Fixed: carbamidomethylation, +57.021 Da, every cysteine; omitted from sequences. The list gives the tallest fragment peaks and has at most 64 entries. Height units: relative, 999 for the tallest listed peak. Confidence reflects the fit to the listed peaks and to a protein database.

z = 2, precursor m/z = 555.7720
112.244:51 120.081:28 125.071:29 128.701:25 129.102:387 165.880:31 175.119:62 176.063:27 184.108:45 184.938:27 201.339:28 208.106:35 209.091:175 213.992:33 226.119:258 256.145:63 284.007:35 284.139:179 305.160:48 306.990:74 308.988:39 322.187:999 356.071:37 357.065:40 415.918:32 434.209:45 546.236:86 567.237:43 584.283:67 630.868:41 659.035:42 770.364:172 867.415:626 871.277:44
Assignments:
175.119: y1
322.187: y2
584.283: y4
770.364: y5
867.415: y6
434.209: y6++
305.160: y2-NH3
226.119: b2-H2O
256.145: int. PW-CO
284.139: int. PW
546.236: int. PWFD
120.081: Imm-F
Putative peptide: DKPWFDFR
Confidence: 99%
Modified residues: none
Elemental formula: C54H71N13O13
Monoisotopic mass: 1109.5294 Da
Precursor mass error: +0.0 ppm
Explained intensity: 67%
Bond coverage: 5 of 7
Protein: TATA box-binding protein-associated factor RNA polymerase I subunit B (TAF1B, Q53T94)
Precursor neutral mass: 1109.529 Da

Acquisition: Sample from Homo sapiens. The protease used was trypsin. Fragmentation = HCD.